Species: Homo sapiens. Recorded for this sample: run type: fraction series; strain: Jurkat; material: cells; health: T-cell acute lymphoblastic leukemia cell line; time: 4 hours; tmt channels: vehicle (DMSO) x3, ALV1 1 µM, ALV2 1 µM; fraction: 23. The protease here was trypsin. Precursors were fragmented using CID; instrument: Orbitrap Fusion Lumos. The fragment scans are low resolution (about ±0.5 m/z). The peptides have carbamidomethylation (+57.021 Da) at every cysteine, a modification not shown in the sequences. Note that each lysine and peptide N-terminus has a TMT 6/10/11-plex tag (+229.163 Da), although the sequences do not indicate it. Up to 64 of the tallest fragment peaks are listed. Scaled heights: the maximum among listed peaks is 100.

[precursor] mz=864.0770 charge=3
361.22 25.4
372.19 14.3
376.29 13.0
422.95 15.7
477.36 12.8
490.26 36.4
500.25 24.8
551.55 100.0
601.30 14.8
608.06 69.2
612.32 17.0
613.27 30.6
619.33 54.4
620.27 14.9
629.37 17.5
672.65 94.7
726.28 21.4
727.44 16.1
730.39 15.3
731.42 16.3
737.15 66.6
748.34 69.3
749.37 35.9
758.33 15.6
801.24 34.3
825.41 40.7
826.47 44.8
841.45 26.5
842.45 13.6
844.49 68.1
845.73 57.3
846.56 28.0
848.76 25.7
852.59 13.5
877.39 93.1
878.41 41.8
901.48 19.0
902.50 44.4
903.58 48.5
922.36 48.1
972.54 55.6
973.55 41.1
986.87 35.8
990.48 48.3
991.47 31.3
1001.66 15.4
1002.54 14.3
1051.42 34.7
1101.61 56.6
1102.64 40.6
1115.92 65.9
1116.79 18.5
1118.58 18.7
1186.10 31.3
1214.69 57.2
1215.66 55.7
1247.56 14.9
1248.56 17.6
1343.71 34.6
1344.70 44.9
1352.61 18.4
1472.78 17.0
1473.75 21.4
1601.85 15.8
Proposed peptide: MQQNIQELEEQLEEEES[Formyl]AR
P(correct): 85%
Not ruled out: none
PTMs: formylation on S17; Molecular formula: C103[13C]4H173N28[15N]O43S; Intensity explained: 59%; Bond coverage: 12 of 18; Taxon: Homo sapiens; Residues whose order the peaks leave open: M1-N4, E16-R19
Ion assignments: 361.22 y3+ or b1+, 422.95 b5++, 490.26 y4+, 601.30 y5-H2O+, 619.33 y5+, 620.27 y5+ isotope, 672.65 b9++, 730.39 y6-H2O+, 731.42 b4+, 737.15 b10++, 748.34 y6+, 749.37 y6+ isotope, 801.24 b11++, 826.47 b5-H2O+, 844.49 b5+, 848.76 b12-H2O++, 877.39 y7+, 878.41 y7+ isotope, 922.36 b13++, 972.54 b6+, 973.55 b6+ isotope, 990.48 y8+, 991.47 y8+ isotope, 1051.42 y17++ or b15++, 1101.61 b7+, 1102.64 b7+ isotope, 1115.92 y18++ or b16++, 1118.58 y9+, 1214.69 b8+, 1247.56 y10+, 1343.71 b9+, 1472.78 b10+